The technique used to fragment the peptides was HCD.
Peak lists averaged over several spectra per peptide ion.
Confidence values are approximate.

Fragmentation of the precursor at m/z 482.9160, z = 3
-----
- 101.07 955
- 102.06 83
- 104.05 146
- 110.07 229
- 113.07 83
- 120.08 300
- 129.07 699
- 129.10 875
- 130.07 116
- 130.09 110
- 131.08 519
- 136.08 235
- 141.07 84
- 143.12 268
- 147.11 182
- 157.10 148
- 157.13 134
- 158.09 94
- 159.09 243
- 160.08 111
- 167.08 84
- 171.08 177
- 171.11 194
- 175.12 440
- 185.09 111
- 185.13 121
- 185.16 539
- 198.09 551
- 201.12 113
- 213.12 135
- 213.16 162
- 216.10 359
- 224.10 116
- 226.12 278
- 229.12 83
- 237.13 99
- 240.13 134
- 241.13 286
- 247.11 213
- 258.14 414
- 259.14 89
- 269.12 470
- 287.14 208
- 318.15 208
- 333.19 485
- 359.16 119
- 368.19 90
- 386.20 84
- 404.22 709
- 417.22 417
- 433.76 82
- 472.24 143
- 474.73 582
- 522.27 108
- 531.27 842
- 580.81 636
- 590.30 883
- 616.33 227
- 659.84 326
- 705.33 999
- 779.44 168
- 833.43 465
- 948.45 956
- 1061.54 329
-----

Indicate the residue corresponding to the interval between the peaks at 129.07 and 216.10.
Between the peaks lies a gap of 87.03, matching serine (S), for which the residue mass is 87.03.

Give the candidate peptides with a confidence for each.
  GASAVIDKDWASAR [99%]

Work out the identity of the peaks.
175.12 -> y1 | 333.19 -> y3 | 404.22 -> y4 | 590.30 -> y5 | 705.33 -> y6 | 833.43 -> y7 | 417.22 -> y7^2 | 948.45 -> y8 | 474.73 -> y8^2 | 1061.54 -> y9 | 531.27 -> y9^2 | 580.81 -> y10^2 | 616.33 -> y11^2 | 659.84 -> y12^2 | 129.07 -> b2 | 216.10 -> b3 | 287.14 -> b4 | 386.20 -> b5 | 522.27 -> b10^2 | 158.09 -> y1-17 | 198.09 -> b3-18 | 269.12 -> b4-18 | 368.19 -> b5-18 | 101.07 -> a2 | 259.14 -> a4 | 143.12 -> internal-AV-28 | 171.11 -> internal-AV | 185.16 -> internal-VI-28 | 201.12 -> internal-ID-28 | 213.16 -> internal-VI | 229.12 -> internal-ID | 240.13 -> internal-SAV-18 | 258.14 -> internal-SAV | 359.16 -> internal-DKD | 472.24 -> internal-IDKD | 159.09 -> imm(W)

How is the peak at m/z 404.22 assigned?
m/z 404.22 is due to y4, that is, the last 4 residues (ASAR), charge 1+.

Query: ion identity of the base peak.
The peak at m/z 705.33 comes from y6, that is, the last 6 residues (DWASAR), charge 1+.

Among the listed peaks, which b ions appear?
b2, b3, b4, b5 and b10.

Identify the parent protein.
Carbamate kinase-like protein YqeA (yqeA, Q46807), residues 203 to 216.